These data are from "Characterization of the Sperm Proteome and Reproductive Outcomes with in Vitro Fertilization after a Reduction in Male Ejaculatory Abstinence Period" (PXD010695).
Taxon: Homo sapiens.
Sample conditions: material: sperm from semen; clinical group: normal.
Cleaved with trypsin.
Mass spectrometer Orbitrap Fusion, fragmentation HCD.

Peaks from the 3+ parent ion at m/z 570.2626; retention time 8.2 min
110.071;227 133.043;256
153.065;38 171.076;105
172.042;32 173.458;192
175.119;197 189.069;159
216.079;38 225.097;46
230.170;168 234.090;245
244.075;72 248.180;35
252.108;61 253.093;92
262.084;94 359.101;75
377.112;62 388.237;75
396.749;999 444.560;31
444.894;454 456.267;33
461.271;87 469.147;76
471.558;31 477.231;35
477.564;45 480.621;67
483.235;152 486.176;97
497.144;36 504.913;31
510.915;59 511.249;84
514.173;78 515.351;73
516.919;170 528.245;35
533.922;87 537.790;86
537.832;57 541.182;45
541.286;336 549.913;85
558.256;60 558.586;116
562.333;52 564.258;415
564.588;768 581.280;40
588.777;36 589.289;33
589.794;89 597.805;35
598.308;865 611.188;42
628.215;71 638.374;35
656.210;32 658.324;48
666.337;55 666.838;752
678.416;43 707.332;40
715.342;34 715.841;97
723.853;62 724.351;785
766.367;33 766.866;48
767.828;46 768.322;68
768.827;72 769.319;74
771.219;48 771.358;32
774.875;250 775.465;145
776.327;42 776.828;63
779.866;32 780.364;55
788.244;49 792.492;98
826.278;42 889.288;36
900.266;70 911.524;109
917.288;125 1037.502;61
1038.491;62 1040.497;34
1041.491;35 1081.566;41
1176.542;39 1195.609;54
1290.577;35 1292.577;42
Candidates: {"C[+57.0215]TDHNC[+57.0215]EPYK[+229.1629]R": "99%"}
Formula: C67[13C]4H110N21[15N]O23S2
Precursor mass error: -0.0 ppm
Explained intensity: 76%
Bond coverage: 8 of 10
Protein's organism: Homo sapiens
Observed mass: 1707.766 Da
Order not fixed by the main ion series: P8-K10
Peak labels: 396.749 -> y4^2+ | 598.308 -> y7^2+ | 724.351 -> y9^2+ | 564.588 -> parent-17^3+ | 666.838 -> y8^2+ | 444.894 -> y8^3+ | 564.258 -> parent-18^3+ | 541.286 -> y6^2+ | 133.043 -> a1 | 774.875 -> y10^2+ | 234.090 -> a2 | 110.071 -> imm H | 175.119 -> y1 | 516.919 -> y10^3+ | 230.170 -> cleaved tag | 483.235 -> y9^3+ | 775.465 -> y4-17 | 917.288 -> b7 | 792.492 -> y4 | 486.176 -> a4 | 715.841 -> y9-17^2+ | 262.084 -> b2 | 253.093 -> internal DH | 589.794 -> y7-17^2+ | 461.271 -> y5^2+ | 514.173 -> b4 | 388.237 -> y4-17^2+ | 359.101 -> b3-18 | 515.351 -> y2-17 | 244.075 -> b2-18 | 628.215 -> b5 | 900.266 -> b7-17 | 377.112 -> b3 | 252.108 -> internal HN | 1195.609 -> y7 | 788.244 -> b6 | 658.324 -> y8-17^2+ | 766.866 -> y10-17^2+ isotope | 771.219 -> b6-17 | 767.828 -> b10^2+ | 225.097 -> internal DH-28 | 541.182 -> internal HNC[+57.0215]E | 678.416 -> y3-17 | 611.188 -> b5-17 | 1081.566 -> y6 | 889.288 -> a7 | 715.342 -> y9-18^2+ | 766.367 -> y10-17^2+